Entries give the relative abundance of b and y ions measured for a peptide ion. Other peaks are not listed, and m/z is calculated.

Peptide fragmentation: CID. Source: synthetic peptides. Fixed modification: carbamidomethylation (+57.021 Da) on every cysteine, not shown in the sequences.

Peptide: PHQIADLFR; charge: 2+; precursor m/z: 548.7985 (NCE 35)
175.119 <0.04> y1;
235.119 <0.73> b2;
274.153 <0.02> b5²⁺;
311.171 <0.01> y5²⁺;
322.187 <0.04> y2;
363.178 <0.17> b3;
388.208 <0.01> b7²⁺;
435.271 <0.37> y3;
476.262 <0.14> b4;
500.272 <0.64> y8²⁺;
621.336 <0.23> y5;
662.326 <0.21> b6;
734.420 <0.46> y6;
775.410 <0.03> b7;
862.478 <1.00> y7;
922.478 <0.05> b8;
999.537 <0.03> y8

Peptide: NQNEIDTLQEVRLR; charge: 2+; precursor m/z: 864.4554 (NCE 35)
243.109 <0.01> b2;
288.203 <0.04> y2;
357.152 <0.05> b3;
444.304 <0.05> y3;
457.283 <0.02> y7²⁺;
486.194 <0.22> b4;
507.806 <0.70> y8²⁺;
543.373 <0.27> y4;
565.320 <0.12> y9²⁺;
599.278 <0.06> b5;
621.862 <0.34> y10²⁺;
672.415 <0.08> y5;
686.383 <0.08> y11²⁺;
714.305 <0.25> b6;
743.405 <0.08> y12²⁺;
777.400 <0.04> b13²⁺;
800.474 <0.40> y6;
807.434 <0.11> y13²⁺;
815.353 <0.07> b7;
913.558 <0.06> y7;
928.437 <0.05> b8;
1014.605 <1.00> y8;
1056.496 <0.02> b9;
1129.632 <0.09> y9;
1185.538 <0.04> b10;
1242.716 <0.04> y10;
1284.607 <0.02> b11;
1371.759 <0.01> y11;
1440.708 <0.04> b12;
1485.802 <0.01> y12;
1553.792 <0.14> b13

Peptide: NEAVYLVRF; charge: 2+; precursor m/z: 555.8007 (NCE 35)
166.086 <0.03> y1;
244.093 <0.25> b2;
315.130 <0.41> b3;
322.187 <0.23> y2;
349.205 <0.01> y5²⁺;
398.739 <0.01> y6²⁺;
414.198 <0.44> b4;
421.256 <0.18> y3;
434.258 <0.01> y7²⁺;
473.261 <1.00> b8²⁺;
498.779 <0.02> y8²⁺;
534.340 <0.17> y4;
577.262 <0.08> b5;
690.346 <0.11> b6;
697.403 <0.98> y5;
789.414 <0.14> b7;
796.472 <0.30> y6;
867.509 <0.37> y7;
945.515 <0.16> b8;
996.551 <0.01> y8

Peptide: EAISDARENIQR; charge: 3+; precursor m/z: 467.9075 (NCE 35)
175.119 <0.05> y1;
201.087 <0.03> b2;
208.634 <0.01> y3²⁺;
265.656 <0.01> y4²⁺;
303.178 <0.16> y2;
314.171 <0.01> b3;
330.177 <0.01> y5²⁺;
401.203 <0.33> b4;
408.228 <0.14> y6²⁺;
416.262 <0.05> y3;
436.709 <0.01> b8²⁺;
443.746 <0.47> y7²⁺;
501.260 <0.37> y8²⁺;
516.230 <0.01> b5;
530.305 <0.03> y4;
544.776 <1.00> y9²⁺;
550.273 <0.01> b10²⁺;
601.318 <0.14> y10²⁺;
614.302 <0.01> b11²⁺;
659.347 <0.03> y5;
815.448 <0.01> y6;
872.411 <0.01> b8

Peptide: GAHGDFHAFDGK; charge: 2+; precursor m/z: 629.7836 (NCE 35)
204.134 <0.09> y2;
266.125 <0.07> b3;
293.124 <0.01> b6²⁺;
319.161 <0.05> y3;
323.146 <0.03> b4;
361.654 <0.01> b7²⁺;
397.172 <0.01> b8²⁺;
411.201 <0.01> y7²⁺;
438.173 <0.10> b5;
466.230 <0.09> y4;
468.714 <0.01> y8²⁺;
470.707 <0.01> b9²⁺;
497.225 <0.02> y9²⁺;
528.220 <0.09> b10²⁺;
537.267 <0.12> y5;
556.731 <0.19> b11²⁺;
565.754 <1.00> y10²⁺;
585.242 <0.07> b6;
601.273 <0.03> y11²⁺;
674.326 <0.07> y6;
722.300 <0.08> b7;
793.338 <0.10> b8;
821.394 <0.15> y7;
936.421 <0.08> y8;
940.406 <0.08> b9;
993.442 <0.37> y9;
1055.433 <0.29> b10;
1112.454 <0.03> b11;
1130.501 <0.02> y10

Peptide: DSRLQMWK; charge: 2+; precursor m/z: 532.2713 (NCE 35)
203.066 <0.01> b2;
236.629 <0.01> b4²⁺;
300.659 <0.01> b5²⁺;
333.192 <0.06> y2;
353.191 <0.01> y5²⁺;
359.167 <0.01> b3;
366.179 <0.01> b6²⁺;
431.242 <0.01> y6²⁺;
459.219 <0.02> b7²⁺;
464.233 <0.04> y3;
472.251 <0.01> b4;
474.758 <1.00> y7²⁺;
592.291 <0.01> y4;
600.310 <0.06> b5;
705.375 <0.02> y5;
731.350 <0.18> b6;
861.476 <0.01> y6;
917.430 <0.16> b7;
948.508 <0.01> y7

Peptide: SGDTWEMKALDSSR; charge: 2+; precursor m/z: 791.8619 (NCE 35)
260.088 <0.05> b3;
262.151 <0.02> y2;
349.183 <0.61> y3;
361.135 <0.06> b4;
454.237 <0.03> y8²⁺;
464.210 <0.22> y4;
468.200 <0.01> b8²⁺;
518.758 <0.01> y9²⁺;
547.215 <0.05> b5;
560.261 <0.02> b10²⁺;
577.294 <0.36> y5;
611.798 <0.21> y10²⁺;
617.774 <0.01> b11²⁺;
648.331 <0.99> y6;
661.290 <0.02> b12²⁺;
662.322 <1.00> y11²⁺;
676.257 <0.13> b6;
704.806 <0.01> b13²⁺;
719.835 <0.17> y12²⁺;
748.346 <0.07> y13²⁺;
776.426 <0.58> y7;
807.298 <0.11> b7;
907.467 <0.74> y8;
935.393 <0.09> b8;
1006.430 <0.21> b9;
1036.509 <0.65> y9;
1119.514 <0.16> b10;
1222.589 <0.18> y10;
1234.541 <0.52> b11;
1321.573 <0.02> b12;
1323.636 <0.02> y11;
1408.605 <0.02> b13;
1438.663 <0.01> y12

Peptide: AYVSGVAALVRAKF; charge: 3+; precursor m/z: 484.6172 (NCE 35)
166.086 <0.01> y1;
183.113 <0.01> y3²⁺;
235.108 <0.17> b2;
261.163 <0.01> y4²⁺;
294.181 <0.01> y2;
334.176 <0.05> b3;
365.218 <0.01> y3;
367.240 <0.01> y6²⁺;
402.758 <0.02> y7²⁺;
421.208 <0.02> b4;
438.277 <0.02> y8²⁺;
487.811 <0.01> y9²⁺;
516.322 <0.10> y10²⁺;
521.319 <0.01> y4;
544.317 <0.01> b11²⁺;
559.838 <0.39> y11²⁺;
577.298 <0.01> b6;
609.372 <1.00> y12²⁺;
620.388 <0.01> y5;
643.883 <0.04> b13²⁺;
648.335 <0.01> b7;
690.904 <0.06> y13²⁺;
719.372 <0.01> b8;
733.472 <0.01> y6;
804.509 <0.01> y7;
832.456 <0.01> b9;
875.546 <0.01> y8;
974.615 <0.01> y9;
1031.636 <0.01> y10;
1087.626 <0.01> b11;
1118.668 <0.01> y11

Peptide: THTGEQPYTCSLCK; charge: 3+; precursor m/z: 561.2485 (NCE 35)
239.114 <0.05> b2;
263.616 <0.01> b5²⁺;
307.143 <0.09> y2;
327.646 <0.18> b6²⁺;
334.149 <0.05> y5²⁺;
340.162 <0.02> b3;
376.172 <0.14> b7²⁺;
384.673 <0.08> y6²⁺;
397.183 <0.02> b4;
420.228 <0.03> y3;
457.704 <0.37> b8²⁺;
466.204 <0.01> y7²⁺;
507.260 <0.13> y4;
508.228 <0.34> b9²⁺;
514.731 <1.00> y8²⁺;
526.226 <0.14> b5;
578.760 <0.05> y9²⁺;
588.243 <0.04> b10²⁺;
631.759 <0.03> b11²⁺;
654.284 <0.65> b6;
667.290 <0.29> y5;
671.792 <0.01> y11²⁺;
688.301 <0.09> b12²⁺;
722.316 <0.03> y12²⁺;
751.337 <0.01> b7;
768.316 <0.89> b13²⁺;
768.338 <0.89> y6;
914.400 <0.06> b8;
931.401 <0.06> y7;
1015.448 <0.01> b9;
1028.454 <0.15> y8

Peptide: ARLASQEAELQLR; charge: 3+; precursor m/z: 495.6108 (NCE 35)
171.118 <0.01> b3²⁺;
175.119 <0.15> y1;
208.634 <0.03> y3²⁺;
228.146 <0.04> b2;
250.153 <0.01> b5²⁺;
265.176 <0.08> y4²⁺;
288.203 <0.45> y2;
314.182 <0.13> b6²⁺;
329.698 <0.08> y5²⁺;
341.230 <0.05> b3;
365.216 <0.32> y6²⁺;
378.704 <0.57> b7²⁺;
412.267 <0.11> b4;
414.222 <0.86> b8²⁺;
416.262 <0.79> y3;
429.738 <0.08> y7²⁺;
478.743 <0.97> b9²⁺;
529.346 <0.88> y4;
535.285 <0.67> b10²⁺;
537.283 <0.02> y9²⁺;
599.315 <0.50> b11²⁺;
627.357 <0.14> b6;
629.344 <0.04> y11²⁺;
655.857 <0.34> b12²⁺;
658.388 <1.00> y5;
707.394 <0.02> y12²⁺;
729.425 <0.37> y6;
756.400 <0.20> b7;
827.437 <0.09> b8;
858.468 <0.12> y7;
956.480 <0.10> b9;
1069.564 <0.01> b10;
1073.559 <0.01> y9